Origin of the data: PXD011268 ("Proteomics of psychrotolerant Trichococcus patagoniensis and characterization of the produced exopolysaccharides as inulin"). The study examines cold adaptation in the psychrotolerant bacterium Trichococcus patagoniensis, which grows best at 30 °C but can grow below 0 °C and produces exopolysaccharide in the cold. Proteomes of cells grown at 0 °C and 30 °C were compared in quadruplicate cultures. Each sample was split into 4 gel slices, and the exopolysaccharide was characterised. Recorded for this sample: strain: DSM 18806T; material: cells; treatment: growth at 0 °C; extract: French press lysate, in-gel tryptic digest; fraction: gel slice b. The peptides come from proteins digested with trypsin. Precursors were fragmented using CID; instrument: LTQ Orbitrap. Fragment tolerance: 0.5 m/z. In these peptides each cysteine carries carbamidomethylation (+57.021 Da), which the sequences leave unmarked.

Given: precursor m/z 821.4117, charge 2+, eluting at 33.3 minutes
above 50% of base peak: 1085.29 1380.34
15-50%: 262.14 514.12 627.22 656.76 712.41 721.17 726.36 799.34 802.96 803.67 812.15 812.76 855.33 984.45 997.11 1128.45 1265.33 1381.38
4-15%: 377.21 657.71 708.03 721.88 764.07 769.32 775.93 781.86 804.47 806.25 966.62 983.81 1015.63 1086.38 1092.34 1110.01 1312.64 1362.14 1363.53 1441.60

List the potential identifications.
TVENLTEEVLHDSR
Confidence: 0.99
Competing matches: none

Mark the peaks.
[(262.14, "y2"), (377.21, "y3"), (514.12, "y4"), (627.22, "y5"), (656.76, "y11++"), (712.41, "y12-H2O++"), (721.17, "y12++"), (726.36, "y6"), (769.32, "b7-H2O"), (812.15, "precursor-H2O++"), (855.33, "y7"), (984.45, "y8"), (1015.63, "b9"), (1085.29, "y9"), (1086.38, "y9 13C"), (1128.45, "b10"), (1265.33, "b11"), (1312.64, "y11"), (1363.53, "b12-NH3"), (1380.34, "b12"), (1381.38, "b12 13C"), (1441.60, "y12")]

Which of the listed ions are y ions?
y2, y3, y4, y5, y6, y7, y8, y9, y11 and y12.

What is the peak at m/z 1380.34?
m/z 1380.34 corresponds to b12, i.e. the first 12 residues (TVENLTEEVLHD), charge 1+.

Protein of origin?
site-specific DNA-methyltransferase (adenine-specific) (C8U37_11131, A0A2T5IJE4), residues 538 to 551.

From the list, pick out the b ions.
b9, b10, b11 and b12.